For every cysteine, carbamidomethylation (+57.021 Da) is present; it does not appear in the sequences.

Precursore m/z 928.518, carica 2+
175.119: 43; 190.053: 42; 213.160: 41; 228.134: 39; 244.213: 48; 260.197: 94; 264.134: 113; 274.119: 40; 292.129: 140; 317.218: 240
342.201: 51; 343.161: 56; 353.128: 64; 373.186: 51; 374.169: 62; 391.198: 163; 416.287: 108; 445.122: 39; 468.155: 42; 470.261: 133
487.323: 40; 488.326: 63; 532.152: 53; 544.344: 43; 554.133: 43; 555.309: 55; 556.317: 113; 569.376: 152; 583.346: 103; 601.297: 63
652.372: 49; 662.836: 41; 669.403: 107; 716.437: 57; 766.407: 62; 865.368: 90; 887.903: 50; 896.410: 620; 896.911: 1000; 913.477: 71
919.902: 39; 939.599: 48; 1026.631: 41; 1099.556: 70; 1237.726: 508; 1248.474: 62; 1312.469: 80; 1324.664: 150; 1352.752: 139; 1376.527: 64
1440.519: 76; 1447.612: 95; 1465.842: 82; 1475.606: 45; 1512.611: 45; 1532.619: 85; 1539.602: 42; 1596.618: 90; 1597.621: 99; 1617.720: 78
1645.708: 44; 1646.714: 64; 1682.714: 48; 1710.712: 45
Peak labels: [(175.119, "y1"), (264.134, "a2"), (274.119, "b2-H2O"), (292.129, "b2"), (373.186, "b3-H2O"), (374.169, "b3-NH3"), (391.198, "b3"), (569.376, "y5"), (601.297, "b5-H2O"), (939.599, "y9"), (1026.631, "y10"), (1237.726, "y12"), (1352.752, "y13"), (1465.842, "y14")]
Rank 1: QYVIDPNSGSLIPALIR
Confidence: high
Modified residues: none
Elemental formula: C84H138N22O25
Calculated mass: 1855.0203 Da
Cleavages seen: 8 of 16
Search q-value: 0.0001
Protein match: WD domain containing protein (EHI_001960, C4M5L0)
Protein positions: 293-309
Neutral mass: 1855.021 Da
Residues whose order the peaks leave open: Q1-Y2, P6-N7, G9-I12, P13-I16

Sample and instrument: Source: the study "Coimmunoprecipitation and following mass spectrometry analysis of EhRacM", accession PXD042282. The sample is from Entamoeba histolytica HM-1:IMSS. DSP crosslinking, anti-HA agarose immunoprecipitation, HA-peptide elution; SP3 cleanup, reduction/alkylation, on-bead trypsin digestion; nanoLC C18 reverse-phase, Orbitrap Fusion Lumos DDA with HCD; Mascot/Scaffold search. Recorded for this sample: strain: HM-1:IMSS; material: trophozoites; genotype: HA-EhRacM overexpression; treatment: DSP crosslinking; medium: BIS medium; extract: anti-HA co-immunoprecipitation eluate. The sample was digested using trypsin. MS used: Orbitrap Fusion Lumos.